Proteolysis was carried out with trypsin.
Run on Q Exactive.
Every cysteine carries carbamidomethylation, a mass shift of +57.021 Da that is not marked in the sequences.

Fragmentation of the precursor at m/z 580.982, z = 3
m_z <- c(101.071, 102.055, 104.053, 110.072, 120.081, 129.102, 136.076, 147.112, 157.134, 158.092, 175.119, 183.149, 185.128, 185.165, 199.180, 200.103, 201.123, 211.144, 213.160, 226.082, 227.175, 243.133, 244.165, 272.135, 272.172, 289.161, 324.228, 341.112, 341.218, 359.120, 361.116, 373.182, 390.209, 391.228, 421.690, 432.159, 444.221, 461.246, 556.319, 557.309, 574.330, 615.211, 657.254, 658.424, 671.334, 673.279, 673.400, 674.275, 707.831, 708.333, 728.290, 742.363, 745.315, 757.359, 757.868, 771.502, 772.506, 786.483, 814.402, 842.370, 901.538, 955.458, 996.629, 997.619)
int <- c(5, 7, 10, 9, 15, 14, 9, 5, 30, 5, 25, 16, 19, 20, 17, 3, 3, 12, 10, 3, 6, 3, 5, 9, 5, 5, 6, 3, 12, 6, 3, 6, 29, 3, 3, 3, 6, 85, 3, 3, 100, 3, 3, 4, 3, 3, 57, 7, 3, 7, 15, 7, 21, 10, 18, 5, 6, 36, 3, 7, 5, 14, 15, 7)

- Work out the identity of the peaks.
  175.119 [y1], 289.161 [y2], 390.209 [y3], 461.246 [y4], 574.330 [y5], 673.400 [y6], 786.483 [y7], 996.629 [y9], 185.128 [b2], 674.275 [b6], 745.315 [b7], 842.370 [b8], 955.458 [b9], 158.092 [y1-NH3], 272.135 [y2-NH3], 373.182 [y3-NH3], 444.221 [y4-NH3], 556.319 [y5-H2O], 557.309 [y5-NH3], 657.254 [b6-NH3], 728.290 [b7-NH3], 157.134 [a2], 183.149 [int PI-CO], 185.165 [int LV-CO], 199.180 [int IL-CO], 211.144 [int PI], 213.160 [int LV], 227.175 [int IL], 243.133 [int LE], 324.228 [int PIL], 341.112 [int END-H2O], 359.120 [int END], 361.116 [int NDM], 102.055 [imm E], 104.053 [imm M]

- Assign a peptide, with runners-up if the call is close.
  ALENDMAPILVIATNR
Estimated confidence: confident

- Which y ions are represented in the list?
  y1, y2, y3, y4, y5, y6, y7 and y9.

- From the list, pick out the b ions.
  b2, b6, b7, b8 and b9.